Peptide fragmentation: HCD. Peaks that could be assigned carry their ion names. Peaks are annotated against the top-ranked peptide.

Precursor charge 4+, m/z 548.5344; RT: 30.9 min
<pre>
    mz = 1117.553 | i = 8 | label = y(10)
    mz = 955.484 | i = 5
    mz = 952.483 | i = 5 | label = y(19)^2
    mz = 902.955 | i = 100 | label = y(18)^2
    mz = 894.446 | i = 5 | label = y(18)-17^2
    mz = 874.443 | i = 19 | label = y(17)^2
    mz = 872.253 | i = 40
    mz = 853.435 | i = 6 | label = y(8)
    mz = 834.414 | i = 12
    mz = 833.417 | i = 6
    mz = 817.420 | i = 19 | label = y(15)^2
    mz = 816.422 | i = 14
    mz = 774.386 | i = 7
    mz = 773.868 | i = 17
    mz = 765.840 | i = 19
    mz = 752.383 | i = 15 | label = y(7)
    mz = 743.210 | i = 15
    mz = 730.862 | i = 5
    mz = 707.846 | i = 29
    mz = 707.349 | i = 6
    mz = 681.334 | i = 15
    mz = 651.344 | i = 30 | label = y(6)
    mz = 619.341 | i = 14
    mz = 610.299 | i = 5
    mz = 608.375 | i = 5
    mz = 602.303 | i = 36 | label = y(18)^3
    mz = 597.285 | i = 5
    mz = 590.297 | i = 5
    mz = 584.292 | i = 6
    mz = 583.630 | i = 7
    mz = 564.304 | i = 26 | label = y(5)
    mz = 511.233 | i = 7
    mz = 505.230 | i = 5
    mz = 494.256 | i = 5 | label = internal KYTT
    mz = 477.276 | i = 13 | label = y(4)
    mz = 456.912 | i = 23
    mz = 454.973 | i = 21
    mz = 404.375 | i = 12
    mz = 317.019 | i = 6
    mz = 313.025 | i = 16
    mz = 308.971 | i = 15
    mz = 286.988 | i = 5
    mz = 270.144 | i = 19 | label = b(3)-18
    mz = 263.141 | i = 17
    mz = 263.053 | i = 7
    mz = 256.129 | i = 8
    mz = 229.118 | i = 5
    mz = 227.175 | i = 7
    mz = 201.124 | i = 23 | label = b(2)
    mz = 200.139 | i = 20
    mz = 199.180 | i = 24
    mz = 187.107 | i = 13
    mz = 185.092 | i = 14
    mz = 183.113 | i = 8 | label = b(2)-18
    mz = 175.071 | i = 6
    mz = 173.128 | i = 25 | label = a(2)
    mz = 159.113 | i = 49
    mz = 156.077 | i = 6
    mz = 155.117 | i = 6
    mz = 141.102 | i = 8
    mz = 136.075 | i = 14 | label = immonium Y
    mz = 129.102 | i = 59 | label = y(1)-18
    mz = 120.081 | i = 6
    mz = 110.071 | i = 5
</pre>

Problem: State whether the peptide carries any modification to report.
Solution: The answer is no.

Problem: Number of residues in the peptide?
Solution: Number of residues: 22.

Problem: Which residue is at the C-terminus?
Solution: That is lysine (K).

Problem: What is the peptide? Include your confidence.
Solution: LSSVGGGSSTIKYTTTSSSSRK
P(correct): 99%
Also possible: none in contention

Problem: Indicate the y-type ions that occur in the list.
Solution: y4, y5, y6, y7, y8, y10, y15, y17, y18 and y19.

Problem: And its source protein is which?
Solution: Keratin, type II cytoskeletal 6A (KRT6A, P02538), residues 539 to 560 (not unique: other genes encoding it, 2).

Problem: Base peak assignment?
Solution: Identity of m/z 902.955: y(18)^2 - the last 18 residues (GGGSSTIKYTTTSSSSRK), charge 2+.

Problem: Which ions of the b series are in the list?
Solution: b2.